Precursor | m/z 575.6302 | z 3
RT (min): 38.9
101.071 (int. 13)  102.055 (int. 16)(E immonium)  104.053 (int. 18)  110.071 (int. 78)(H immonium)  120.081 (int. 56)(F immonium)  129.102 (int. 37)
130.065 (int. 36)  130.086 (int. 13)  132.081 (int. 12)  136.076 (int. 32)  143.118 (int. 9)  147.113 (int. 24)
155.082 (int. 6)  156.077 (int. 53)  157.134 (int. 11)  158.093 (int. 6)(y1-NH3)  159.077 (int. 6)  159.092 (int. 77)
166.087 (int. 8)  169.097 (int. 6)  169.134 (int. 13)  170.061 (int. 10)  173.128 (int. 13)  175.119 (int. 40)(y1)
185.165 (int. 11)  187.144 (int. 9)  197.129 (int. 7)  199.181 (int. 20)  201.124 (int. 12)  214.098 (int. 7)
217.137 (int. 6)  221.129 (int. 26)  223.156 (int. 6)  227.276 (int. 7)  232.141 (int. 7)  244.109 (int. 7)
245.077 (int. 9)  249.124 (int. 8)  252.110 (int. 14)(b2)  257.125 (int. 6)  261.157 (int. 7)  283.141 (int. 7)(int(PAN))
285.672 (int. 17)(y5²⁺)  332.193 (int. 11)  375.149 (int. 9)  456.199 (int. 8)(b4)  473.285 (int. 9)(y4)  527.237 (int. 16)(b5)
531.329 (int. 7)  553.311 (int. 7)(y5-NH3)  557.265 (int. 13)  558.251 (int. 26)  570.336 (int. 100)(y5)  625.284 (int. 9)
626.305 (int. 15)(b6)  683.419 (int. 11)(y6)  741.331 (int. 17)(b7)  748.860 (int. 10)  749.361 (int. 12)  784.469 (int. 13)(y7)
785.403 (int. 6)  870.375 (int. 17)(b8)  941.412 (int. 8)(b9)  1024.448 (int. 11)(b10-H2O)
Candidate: NHGFAVDEATLPANLR (0.99)
Chemical formula: C75H117N23O24 | Precursor mass error: +2.7 ppm | Intensity explained: 41% | Peptide ends: one end was not made by the enzyme

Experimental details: The peptides come from proteins digested with trypsin. How were the ions fragmented? By HCD.